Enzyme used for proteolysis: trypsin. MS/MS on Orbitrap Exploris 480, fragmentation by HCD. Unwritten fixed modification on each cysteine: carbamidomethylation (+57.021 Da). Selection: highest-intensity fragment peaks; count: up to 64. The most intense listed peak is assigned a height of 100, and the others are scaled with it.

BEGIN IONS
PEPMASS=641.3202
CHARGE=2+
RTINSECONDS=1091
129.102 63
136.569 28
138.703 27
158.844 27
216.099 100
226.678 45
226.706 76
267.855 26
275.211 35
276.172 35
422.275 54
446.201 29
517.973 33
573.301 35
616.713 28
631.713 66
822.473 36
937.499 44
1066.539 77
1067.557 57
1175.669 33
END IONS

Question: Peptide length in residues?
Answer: The peptide is 11 residues long.

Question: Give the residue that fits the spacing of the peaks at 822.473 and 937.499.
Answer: The distance between the peaks is 115.026, which fits the residue mass of aspartate (D), 115.027.

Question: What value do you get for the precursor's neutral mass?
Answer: 1280.626 Da, where the mass equals 2 times (m/z − 1.00728).

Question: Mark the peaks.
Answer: 129.102 is y1-H2O, 216.099 is b2, 275.211 is y2, 422.275 is y3, 822.473 is y7, 937.499 is y8, 1066.539 is y9

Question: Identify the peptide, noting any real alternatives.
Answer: SQEDTEAVFKK (near certain)

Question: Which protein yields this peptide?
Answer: U3 small nucleolar RNA-associated protein 6 homolog (UTP6, Q9NYH9), residues 453 to 463.

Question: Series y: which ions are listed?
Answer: y2, y3, y7, y8 and y9.